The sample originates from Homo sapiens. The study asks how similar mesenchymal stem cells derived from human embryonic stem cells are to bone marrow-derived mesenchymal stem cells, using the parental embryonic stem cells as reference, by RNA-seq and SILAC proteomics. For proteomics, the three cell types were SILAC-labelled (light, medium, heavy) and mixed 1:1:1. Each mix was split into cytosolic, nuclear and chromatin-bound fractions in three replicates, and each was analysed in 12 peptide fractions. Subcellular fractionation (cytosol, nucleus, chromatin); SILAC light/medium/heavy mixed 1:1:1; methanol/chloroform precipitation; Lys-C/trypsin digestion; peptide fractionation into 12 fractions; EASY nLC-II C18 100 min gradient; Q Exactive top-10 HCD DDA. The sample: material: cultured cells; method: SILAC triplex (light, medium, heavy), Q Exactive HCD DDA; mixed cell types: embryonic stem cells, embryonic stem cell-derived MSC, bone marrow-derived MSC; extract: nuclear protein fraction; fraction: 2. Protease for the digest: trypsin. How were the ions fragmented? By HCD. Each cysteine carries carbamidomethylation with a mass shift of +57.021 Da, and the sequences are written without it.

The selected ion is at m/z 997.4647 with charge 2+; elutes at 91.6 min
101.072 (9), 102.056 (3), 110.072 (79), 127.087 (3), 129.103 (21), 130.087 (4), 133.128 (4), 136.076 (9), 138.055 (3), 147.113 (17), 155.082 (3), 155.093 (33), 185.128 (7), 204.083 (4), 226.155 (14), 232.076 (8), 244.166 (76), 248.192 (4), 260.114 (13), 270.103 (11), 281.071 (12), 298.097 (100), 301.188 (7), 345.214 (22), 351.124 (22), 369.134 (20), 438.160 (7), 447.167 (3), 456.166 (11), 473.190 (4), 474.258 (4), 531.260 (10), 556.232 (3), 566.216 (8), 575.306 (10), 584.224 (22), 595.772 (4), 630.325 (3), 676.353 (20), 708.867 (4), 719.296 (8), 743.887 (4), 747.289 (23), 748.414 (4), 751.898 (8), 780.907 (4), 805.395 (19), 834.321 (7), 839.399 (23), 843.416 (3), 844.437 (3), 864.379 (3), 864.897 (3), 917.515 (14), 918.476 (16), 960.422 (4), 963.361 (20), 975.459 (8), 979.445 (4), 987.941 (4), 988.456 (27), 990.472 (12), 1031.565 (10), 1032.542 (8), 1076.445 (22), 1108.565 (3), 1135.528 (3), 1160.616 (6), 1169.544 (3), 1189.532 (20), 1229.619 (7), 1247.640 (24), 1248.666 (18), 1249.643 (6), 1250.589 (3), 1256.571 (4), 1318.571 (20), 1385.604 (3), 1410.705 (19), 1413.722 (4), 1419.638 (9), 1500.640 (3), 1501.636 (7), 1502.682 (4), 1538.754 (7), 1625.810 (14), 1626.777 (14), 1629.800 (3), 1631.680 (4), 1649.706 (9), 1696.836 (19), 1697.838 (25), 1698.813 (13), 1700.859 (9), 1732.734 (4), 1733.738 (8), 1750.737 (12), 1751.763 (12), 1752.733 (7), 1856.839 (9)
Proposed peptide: HCASQYSELLETTETPK
Certainty: confident, 99%
Mods: only the fixed ones
Formula: C84H132N22O32S
Calculated monoisotopic mass: 1992.9099 Da
Error: +2.5 ppm
Backbone bonds with an ion: 16 of 16
Organism: Homo sapiens
Precursor neutral mass: 1992.915 Da
Order not shown by the fragments: none
What each peak is: 147.11 [y1], 244.17 [y2], 345.21 [y3], 474.26 [y4], 575.31 [y5], 676.35 [y6], 805.40 [y7], 918.48 [y8], 1031.57 [y9], 1160.62 [y10], 1247.64 [y11], 1410.71 [y12], 1538.75 [y13], 1625.81 [y14], 1696.84 [y15], 1856.84 [y16], 298.10 [b2], 369.13 [b3], 456.17 [b4], 584.22 [b5], 747.29 [b6], 834.32 [b7], 963.36 [b8], 1076.45 [b9], 1189.53 [b10], 1318.57 [b11], 1419.64 [b12], 1649.71 [b14], 1750.74 [b15], 129.10 [y1-H2O], 130.09 [y1-NH3], 226.16 [y2-H2O], 1229.62 [y11-H2O], 351.12 [b3-H2O], 438.16 [b4-H2O], 566.22 [b5-H2O], 1502.68 [b13-H2O], 1631.68 [b14-H2O], 1732.73 [b15-H2O], 1733.74 [b15-NH3], 270.10 [a2], 556.23 [a5], 719.30 [a6], 988.46 [parent-H2O++], 232.08 [int(CA)], 447.17 [int(CASQ)], 101.07 [imm. Q], 102.06 [imm. E], 110.07 [imm. H], 136.08 [imm. Y], 1697.84 [y15 iso1]